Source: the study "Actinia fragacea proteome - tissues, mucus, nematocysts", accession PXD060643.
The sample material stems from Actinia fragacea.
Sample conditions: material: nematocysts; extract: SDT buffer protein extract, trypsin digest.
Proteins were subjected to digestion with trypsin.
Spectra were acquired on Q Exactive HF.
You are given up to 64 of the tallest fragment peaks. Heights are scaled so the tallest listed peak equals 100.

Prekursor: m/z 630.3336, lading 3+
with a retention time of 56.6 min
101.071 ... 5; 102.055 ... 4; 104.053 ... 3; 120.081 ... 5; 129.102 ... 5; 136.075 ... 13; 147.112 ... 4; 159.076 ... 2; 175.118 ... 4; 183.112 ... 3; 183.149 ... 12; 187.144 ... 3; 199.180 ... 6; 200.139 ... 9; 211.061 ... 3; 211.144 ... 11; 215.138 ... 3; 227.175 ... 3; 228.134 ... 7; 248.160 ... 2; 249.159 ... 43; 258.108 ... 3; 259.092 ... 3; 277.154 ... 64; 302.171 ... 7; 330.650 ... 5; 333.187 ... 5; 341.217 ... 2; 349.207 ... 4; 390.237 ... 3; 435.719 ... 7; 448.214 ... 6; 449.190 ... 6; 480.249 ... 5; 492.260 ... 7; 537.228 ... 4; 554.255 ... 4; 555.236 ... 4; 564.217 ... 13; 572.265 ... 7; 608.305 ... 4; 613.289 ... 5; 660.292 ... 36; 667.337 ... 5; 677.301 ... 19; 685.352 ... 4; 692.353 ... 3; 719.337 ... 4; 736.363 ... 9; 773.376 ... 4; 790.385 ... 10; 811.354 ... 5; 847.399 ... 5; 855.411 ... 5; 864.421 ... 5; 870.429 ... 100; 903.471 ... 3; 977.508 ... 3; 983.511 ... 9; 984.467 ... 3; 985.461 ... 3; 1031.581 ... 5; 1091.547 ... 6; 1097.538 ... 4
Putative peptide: QEVNTIINLQQQMTTK (confident)
Mods: none
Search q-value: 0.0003
Source protein: Protein ERGIC-53-like (LOC116302416, A0A6P8ILB3)
Observed mass: 1887.979 Da
Ions assigned: a(1) at 101.071, Imm-E at 102.055, Imm-M at 104.053, y(1)-H2O at 129.102, y(1) at 147.112, y(2) at 248.160, b(2) at 258.108, y(3) at 349.207, y(4) at 480.249, b(5)-H2O at 554.255, b(5)-NH3 at 555.236, b(5) at 572.265, y(5) at 608.305, b(6)-H2O at 667.337, b(6) at 685.352, y(6)-NH3 at 719.337, y(6) at 736.363, y(7)-NH3 at 847.399, y(7) at 864.421, y(8) at 977.508, y(9) at 1091.547